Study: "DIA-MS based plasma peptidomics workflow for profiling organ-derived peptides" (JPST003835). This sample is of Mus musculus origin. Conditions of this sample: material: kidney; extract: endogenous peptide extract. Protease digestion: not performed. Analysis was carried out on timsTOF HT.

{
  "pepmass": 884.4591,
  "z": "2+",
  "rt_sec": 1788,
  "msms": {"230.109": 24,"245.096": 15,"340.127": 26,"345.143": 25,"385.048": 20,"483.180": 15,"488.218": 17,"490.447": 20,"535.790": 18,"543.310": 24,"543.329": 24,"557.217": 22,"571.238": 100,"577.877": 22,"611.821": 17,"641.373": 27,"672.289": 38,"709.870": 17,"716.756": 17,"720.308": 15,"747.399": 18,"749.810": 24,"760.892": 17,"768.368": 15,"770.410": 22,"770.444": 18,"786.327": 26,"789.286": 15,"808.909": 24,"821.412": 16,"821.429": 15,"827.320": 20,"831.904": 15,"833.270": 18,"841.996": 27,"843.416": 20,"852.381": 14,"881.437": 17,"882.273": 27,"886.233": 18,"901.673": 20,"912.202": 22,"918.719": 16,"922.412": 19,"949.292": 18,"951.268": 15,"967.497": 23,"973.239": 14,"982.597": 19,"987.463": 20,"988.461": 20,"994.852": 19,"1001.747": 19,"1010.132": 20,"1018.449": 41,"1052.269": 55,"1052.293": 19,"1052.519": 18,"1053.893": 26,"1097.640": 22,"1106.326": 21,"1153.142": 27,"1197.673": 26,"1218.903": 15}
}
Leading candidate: KATEIGGILVNTPEDPN [0.90]
Modifications: none; Molecular formula: C76H126N20O28; Mass error: -0.8 ppm; Matched intensity: 21%; Neutral mass: 1766.904 Da; Stretches of unproven order: K1-I5, G6-I8, L9-V10, P13-E14, D15-N17
Peak identities:
345.143  y3
571.238  y5
672.289  y6
786.327  y7
543.310  b5
770.444  b8
982.597  b10
1197.673  b12
760.892  b15-H2O 2+